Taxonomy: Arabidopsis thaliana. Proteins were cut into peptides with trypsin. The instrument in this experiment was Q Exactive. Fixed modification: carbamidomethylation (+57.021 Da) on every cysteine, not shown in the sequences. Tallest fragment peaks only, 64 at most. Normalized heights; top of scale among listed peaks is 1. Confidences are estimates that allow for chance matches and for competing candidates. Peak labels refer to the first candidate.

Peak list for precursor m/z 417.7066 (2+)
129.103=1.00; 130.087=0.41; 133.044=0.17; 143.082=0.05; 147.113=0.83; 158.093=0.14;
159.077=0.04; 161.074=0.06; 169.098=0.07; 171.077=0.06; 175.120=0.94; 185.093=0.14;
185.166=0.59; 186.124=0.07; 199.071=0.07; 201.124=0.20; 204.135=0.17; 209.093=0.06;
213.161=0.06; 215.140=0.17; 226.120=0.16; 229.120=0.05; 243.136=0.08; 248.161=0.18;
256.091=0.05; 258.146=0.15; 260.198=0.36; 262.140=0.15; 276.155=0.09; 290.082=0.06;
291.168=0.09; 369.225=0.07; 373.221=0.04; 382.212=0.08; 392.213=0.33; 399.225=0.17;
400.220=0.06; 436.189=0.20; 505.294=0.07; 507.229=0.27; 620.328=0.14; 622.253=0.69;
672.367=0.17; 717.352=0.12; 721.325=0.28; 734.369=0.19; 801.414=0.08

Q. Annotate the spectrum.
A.
| m/z | ion |
|---|---|
| 147.11 | y1 |
| 276.16 | y2 |
| 436.19 | y3 |
| 507.23 | y4 |
| 622.25 | y5 |
| 721.33 | y6 |
| 213.16 | b2 |
| 399.23 | b4 |
| 129.10 | y1-18 |
| 130.09 | y1-17 |
| 258.15 | y2-18 |
| 185.17 | a2 |
| 133.04 | immonium C(cam) |

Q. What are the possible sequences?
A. IVDACEK
How sure: 0.99

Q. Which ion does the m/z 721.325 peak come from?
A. The ion at m/z 721.325 is y6, corresponding to the last 6 residues (VDACEK), charge 1+.

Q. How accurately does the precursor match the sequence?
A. Error in ppm: +4.0 (calculated m/z 417.7049).

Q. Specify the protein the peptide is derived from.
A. Amidophosphoribosyltransferase 2, chloroplastic (ASE2, Q9STG9), residues 233 to 239; the same sequence is also encoded elsewhere (other genes: 1).